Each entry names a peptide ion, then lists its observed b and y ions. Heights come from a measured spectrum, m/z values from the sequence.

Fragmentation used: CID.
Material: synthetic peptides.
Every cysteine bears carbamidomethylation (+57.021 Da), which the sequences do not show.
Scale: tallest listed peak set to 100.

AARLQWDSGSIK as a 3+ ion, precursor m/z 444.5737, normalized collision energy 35
130.602: 3 "y2 2+",
143.081: 5 "b2",
147.113: 3 "y1",
202.629: 3 "y4 2+",
206.637: 1 "b4 2+",
246.145: 6 "y5 2+",
260.197: 2 "y2",
270.666: 52 "b5 2+",
299.183: 12 "b3",
303.658: 9 "y6 2+",
347.229: 4 "y3",
363.706: 58 "b6 2+",
396.698: 27 "y7 2+",
404.250: 30 "y4",
412.267: 28 "b4",
421.219: 66 "b7 2+",
460.727: 2 "y8 2+",
464.735: 11 "b8 2+",
491.282: 100 "y5",
493.246: 4 "b9 2+",
517.269: 4 "y9 2+",
536.762: 3 "b10 2+",
540.325: 78 "b5",
593.304: 1 "b11 2+",
595.320: 57 "y10 2+",
606.309: 93 "y6",
630.838: 27 "y11 2+",
726.405: 9 "b6",
792.389: 51 "y7",
841.432: 2 "b7"

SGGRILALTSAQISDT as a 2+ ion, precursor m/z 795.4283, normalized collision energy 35
322.124: 4 "y3",
358.183: 5 "b4",
435.209: 11 "y4",
471.267: 8 "b5",
478.780: 1 "b10 2+",
514.298: 4 "b11 2+",
563.267: 18 "y5",
578.328: 37 "b12 2+",
584.352: 56 "b6",
634.304: 46 "y6",
655.389: 54 "b7",
678.386: 31 "b14 2+",
694.891: 4 "y13 2+",
721.336: 24 "y7",
723.402: 5 "y14 2+",
735.899: 54 "b15 2+",
751.912: 6 "y15 2+",
768.473: 100 "b8",
822.384: 46 "y8",
869.520: 56 "b9",
935.468: 35 "y9",
956.552: 22 "b10",
1006.505: 30 "y10",
1027.589: 53 "b11",
1119.589: 8 "y11",
1155.648: 48 "b12",
1232.673: 3 "y12",
1268.732: 37 "b13",
1355.764: 3 "b14"

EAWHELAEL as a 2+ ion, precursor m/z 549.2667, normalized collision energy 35
201.087: 11 "b2",
261.145: 12 "y2",
332.182: 8 "y3",
356.187: 3 "y6 2+",
383.680: 1 "b6 2+",
419.198: 4 "b7 2+",
445.266: 13 "y4",
449.227: 12 "y7 2+",
483.719: 100 "b8 2+",
484.745: 2 "y8 2+",
524.225: 2 "b4",
653.268: 3 "b5",
711.367: 1 "y6",
766.352: 15 "b6",
837.389: 28 "b7",
897.446: 3 "y7",
966.432: 36 "b8"

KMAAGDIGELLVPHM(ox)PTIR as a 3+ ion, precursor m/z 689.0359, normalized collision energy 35
243.655: 2 "y4 2+",
260.143: 2 "b2",
288.203: 1 "y2",
331.180: 3 "b3",
372.689: 1 "b8 2+",
385.703: 11 "y6 2+",
389.251: 1 "y3",
402.217: 13 "b4",
434.229: 52 "y7 2+",
437.210: 1 "b9 2+",
483.763: 10 "y8 2+",
486.303: 17 "y4",
493.752: 10 "b10 2+",
540.305: 3 "y9 2+",
550.294: 12 "b11 2+",
574.265: 8 "b6",
596.847: 11 "y10 2+",
599.829: 8 "b12 2+",
633.339: 15 "y5",
648.355: 3 "b13 2+",
661.368: 12 "y11 2+",
716.884: 3 "b14 2+",
744.371: 3 "b8",
746.421: 10 "y13 2+",
770.398: 5 "y6",
790.402: 23 "b15 2+",
803.935: 23 "y14 2+",
832.445: 9 "y15 2+",
838.929: 5 "b16 2+",
867.451: 100 "y7",
873.413: 11 "b9",
889.452: 2 "b17 2+",
903.483: 38 "y17 2+",
945.994: 2 "b18 2+",
966.519: 10 "y8",
969.003: 53 "y18 2+",
986.498: 16 "b10",
1079.603: 4 "y9",
1099.582: 21 "b11",
1198.650: 25 "b12"

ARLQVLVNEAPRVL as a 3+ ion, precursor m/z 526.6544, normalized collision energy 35
228.146: 2 "b2",
242.666: 8 "y4 2+",
278.184: 3 "y5 2+",
284.682: 3 "b5 2+",
341.230: 16 "b3",
342.706: 2 "y6 2+",
387.271: 4 "y3",
390.758: 29 "b7 2+",
399.727: 18 "y7 2+",
447.780: 13 "b8 2+",
449.261: 13 "y8 2+",
469.288: 22 "b4",
484.324: 100 "y4",
505.803: 9 "y9 2+",
512.301: 42 "b9 2+",
547.819: 50 "b10 2+",
555.361: 39 "y5",
568.357: 11 "b5",
596.346: 4 "b11 2+",
619.367: 1 "y11 2+",
674.396: 7 "b12 2+",
675.909: 3 "y12 2+",
681.441: 23 "b6",
684.404: 13 "y6",
723.931: 15 "b13 2+",
753.959: 2 "y13 2+",
780.509: 27 "b7",
798.447: 27 "y7",
894.552: 2 "b8",
897.515: 6 "y8",
1023.595: 1 "b9",
1094.632: 1 "b10"

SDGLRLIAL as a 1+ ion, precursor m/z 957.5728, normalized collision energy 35
529.273: 3 "b5",
642.357: 6 "b6",
755.514: 100 "y7",
826.478: 5 "b8"

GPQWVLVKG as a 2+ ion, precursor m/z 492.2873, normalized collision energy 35
155.081: 2 "b2",
204.134: 33 "y2",
283.140: 4 "b3",
303.203: 19 "y3",
415.250: 8 "y7 2+",
416.287: 26 "y4",
454.771: 19 "b8 2+",
463.777: 12 "y8 2+",
469.219: 14 "b4",
515.355: 22 "y5",
568.288: 27 "b5",
681.372: 28 "b6",
701.434: 44 "y6",
780.440: 100 "b7",
829.493: 12 "y7"

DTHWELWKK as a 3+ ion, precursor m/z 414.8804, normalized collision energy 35
147.113: 10 "y1",
177.574: 23 "b3 2+",
217.082: 10 "b2",
231.147: 5 "y3 2+",
270.614: 4 "b4 2+",
275.208: 6 "y2",
287.689: 38 "y4 2+",
335.135: 9 "b5 2+",
352.211: 3 "y5 2+",
354.141: 6 "b3",
391.677: 13 "b6 2+",
445.250: 32 "y6 2+",
461.287: 39 "y3",
484.717: 4 "b7 2+",
513.780: 100 "y7 2+",
540.220: 8 "b4",
548.764: 26 "b8 2+",
564.303: 13 "y8 2+",
574.371: 13 "y4",
669.263: 30 "b5",
703.414: 4 "y5",
782.347: 5 "b6",
889.493: 3 "y6",
968.426: 1 "b7"

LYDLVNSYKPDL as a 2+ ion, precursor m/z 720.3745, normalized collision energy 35
247.129: 3 "y2",
277.155: 8 "b2",
344.182: 76 "y3",
361.690: 6 "y6 2+",
392.182: 26 "b3",
418.711: 3 "y7 2+",
468.245: 3 "y8 2+",
472.277: 50 "y4",
505.266: 17 "b4",
524.787: 4 "y9 2+",
548.787: 8 "b9 2+",
582.301: 11 "y10 2+",
597.314: 40 "b10 2+",
604.334: 69 "b5",
635.340: 39 "y5",
654.827: 58 "b11 2+",
663.832: 29 "y11 2+",
805.409: 23 "b7",
836.415: 98 "y7",
935.483: 38 "y8",
968.472: 50 "b8",
1048.567: 17 "y9",
1096.567: 100 "b9",
1163.594: 30 "y10",
1193.620: 6 "b10",
1308.647: 6 "b11"

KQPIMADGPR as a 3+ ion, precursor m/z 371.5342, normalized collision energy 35
136.589: 1 "y2 2+",
175.119: 6 "y1",
222.614: 14 "y4 2+",
234.152: 8 "b4 2+",
257.161: 7 "b2",
258.132: 61 "y5 2+",
272.172: 14 "y2",
299.673: 56 "b5 2+",
323.652: 27 "y6 2+",
329.193: 42 "y3",
335.191: 100 "b6 2+",
354.214: 24 "b3",
392.705: 35 "b7 2+",
421.215: 9 "b8 2+",
428.721: 12 "y8 2+",
444.220: 86 "y4",
467.298: 79 "b4",
469.742: 5 "b9 2+",
492.750: 3 "y9 2+",
515.257: 80 "y5",
598.338: 52 "b5",
646.298: 9 "y6",
669.375: 6 "b6"

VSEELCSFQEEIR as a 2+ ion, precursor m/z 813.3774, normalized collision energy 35
288.203: 9 "y2",
417.246: 14 "y3",
445.193: 9 "b4",
546.288: 35 "y4",
558.277: 17 "b5",
591.285: 3 "y9 2+",
655.806: 1 "y10 2+",
674.347: 38 "y5",
718.308: 17 "b6",
720.327: 13 "y11 2+",
763.843: 6 "y12 2+",
805.340: 4 "b7",
821.415: 24 "y6",
908.447: 78 "y7",
952.408: 11 "b8",
1068.478: 100 "y8",
1080.467: 14 "b9",
1181.562: 32 "y9",
1209.509: 10 "b10",
1310.604: 9 "y10",
1338.552: 8 "b11",
1439.647: 2 "y11",
1451.636: 14 "b12"

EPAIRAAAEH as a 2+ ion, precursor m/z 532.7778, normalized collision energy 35
156.077: 11 "y1",
227.103: 1 "b2",
249.619: 4 "y5 2+",
285.119: 2 "y2",
298.140: 1 "b3",
355.203: 1 "b7 2+",
356.156: 6 "y3",
384.212: 3 "y7 2+",
411.224: 2 "b4",
419.730: 6 "y8 2+",
427.194: 4 "y4",
455.243: 5 "b9 2+",
468.257: 100 "y9 2+",
498.231: 5 "y5",
567.325: 2 "b5",
638.362: 2 "b6",
654.332: 4 "y6",
709.399: 4 "b7",
767.416: 2 "y7",
780.436: 7 "b8",
838.453: 4 "y8",
909.479: 28 "b9"

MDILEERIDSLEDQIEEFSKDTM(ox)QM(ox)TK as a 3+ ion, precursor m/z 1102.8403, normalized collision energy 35
624.784: 14 "y10 2+",
689.305: 29 "y11 2+",
771.338: 29 "y6",
844.396: 29 "b14 2+",
874.398: 29 "y14 2+",
886.365: 43 "y7",
887.429: 43 "b7",
900.938: 29 "b15 2+",
931.911: 43 "y15 2+",
965.459: 14 "b16 2+",
996.432: 14 "y16 2+",
1000.513: 86 "b8",
1014.459: 43 "y8",
1029.980: 14 "b17 2+",
1052.974: 29 "y17 2+",
1115.540: 86 "b9",
1202.572: 29 "b10",
1248.560: 29 "y10",
1268.592: 100 "b21 2+",
1288.596: 14 "y21 2+",
1315.656: 57 "b11",
1319.115: 14 "b22 2+",
1377.603: 29 "y11",
1392.633: 14 "b23 2+",
1444.699: 43 "b12",
1456.662: 14 "b24 2+",
1506.645: 29 "y12",
1559.726: 71 "b13",
1687.784: 14 "b14",
1800.868: 14 "b15",
1929.911: 14 "b16"